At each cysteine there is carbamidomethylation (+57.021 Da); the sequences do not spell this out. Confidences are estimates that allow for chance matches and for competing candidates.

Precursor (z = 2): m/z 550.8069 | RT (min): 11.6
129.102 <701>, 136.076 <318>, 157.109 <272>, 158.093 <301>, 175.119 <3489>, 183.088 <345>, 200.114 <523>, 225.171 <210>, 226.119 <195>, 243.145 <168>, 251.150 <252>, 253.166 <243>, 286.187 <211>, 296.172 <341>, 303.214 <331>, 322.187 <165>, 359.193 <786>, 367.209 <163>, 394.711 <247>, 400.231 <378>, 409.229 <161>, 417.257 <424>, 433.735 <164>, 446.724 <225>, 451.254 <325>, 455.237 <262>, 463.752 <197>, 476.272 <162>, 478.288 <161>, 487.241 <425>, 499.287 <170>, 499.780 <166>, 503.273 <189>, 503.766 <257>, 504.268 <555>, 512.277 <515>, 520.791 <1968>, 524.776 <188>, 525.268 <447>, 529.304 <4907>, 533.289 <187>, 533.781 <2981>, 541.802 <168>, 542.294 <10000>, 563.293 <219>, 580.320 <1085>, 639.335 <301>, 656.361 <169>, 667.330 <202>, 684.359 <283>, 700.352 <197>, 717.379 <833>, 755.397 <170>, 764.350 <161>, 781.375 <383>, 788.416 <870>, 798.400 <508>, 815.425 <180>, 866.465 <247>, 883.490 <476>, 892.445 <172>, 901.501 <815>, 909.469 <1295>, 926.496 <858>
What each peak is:
175.119: y1+ +R
303.214: y2+ +K
417.257: y3+ +N
580.320: y4+ +Y
717.379: y5+ +H
359.193: y5++
788.416: y6+ +A
394.711: y6++
901.501: y7+ +L
451.254: y7++
200.114: b1+ +[Carbamyl]-R
684.359: b5+
798.400: b6+ +N
926.496: b7+ +K
463.752: b7++
157.109: y1-H2O+
158.093: y1-NH3+
286.187: y2-NH3+
400.231: y3-NH3+
563.293: y4-NH3+
700.352: y5-NH3+
296.172: b2-NH3+
367.209: b3-NH3+
504.268: b4-NH3+
667.330: b5-NH3+
781.375: b6-NH3+
909.469: b7-NH3+
455.237: b7-NH3++
656.361: a5+
541.802: precursor-H2O++
542.294: precursor-NH3++
243.145: int NK
322.187: int LAH
136.076: immonium Y
Sequence: [Carbamyl]-RLAHYNKR
Estimated probability: 0.99
Chemical formula: C47H77N19O12
Theoretical neutral mass: 1099.5999 Da
Share of listed intensity explained: 62%
Bonds covered: 7 of 7
Precursor neutral mass: 1099.599 Da

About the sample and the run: Origin (species): Homo sapiens. Peptides were fragmented with HCD.